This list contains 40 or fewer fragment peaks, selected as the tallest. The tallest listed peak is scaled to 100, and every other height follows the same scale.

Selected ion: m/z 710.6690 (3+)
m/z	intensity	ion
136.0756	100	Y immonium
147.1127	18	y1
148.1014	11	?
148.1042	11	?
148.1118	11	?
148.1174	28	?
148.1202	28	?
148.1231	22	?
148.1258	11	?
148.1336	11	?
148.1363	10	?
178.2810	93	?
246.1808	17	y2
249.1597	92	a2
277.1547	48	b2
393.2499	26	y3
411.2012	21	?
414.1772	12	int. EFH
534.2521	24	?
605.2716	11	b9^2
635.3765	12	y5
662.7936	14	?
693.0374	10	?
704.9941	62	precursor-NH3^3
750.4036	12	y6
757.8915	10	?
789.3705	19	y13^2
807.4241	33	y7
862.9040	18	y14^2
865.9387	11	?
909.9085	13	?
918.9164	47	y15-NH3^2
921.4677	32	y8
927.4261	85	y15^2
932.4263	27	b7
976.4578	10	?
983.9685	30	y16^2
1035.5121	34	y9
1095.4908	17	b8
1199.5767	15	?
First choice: YLEFHNQYNNGDEIFVK, 0.99
Formula: C98H136N24O30; Theoretical neutral mass: 2128.9854 Da; Error: -0.1 ppm; Bond coverage: 13 of 16; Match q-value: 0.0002; Protein: Uncharacterized metallophosphoesterase-like protein YydB (yydB, Q45600); Protein's organism: Bacillus subtilis; Neutral mass: 2128.985 Da; Order not shown by the fragments: H5-Q7, E13-I14

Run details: Biological source: Bacillus subtilis subsp. subtilis str. 168. Recorded for this sample: strain: 168; material: cells, soluble proteome; treatment: in-cell crosslinking with DSSO; extract: crosslinked peptides enriched by cation exchange and size exclusion chromatography. The digesting enzyme was trypsin. Data were collected on Orbitrap Fusion Lumos.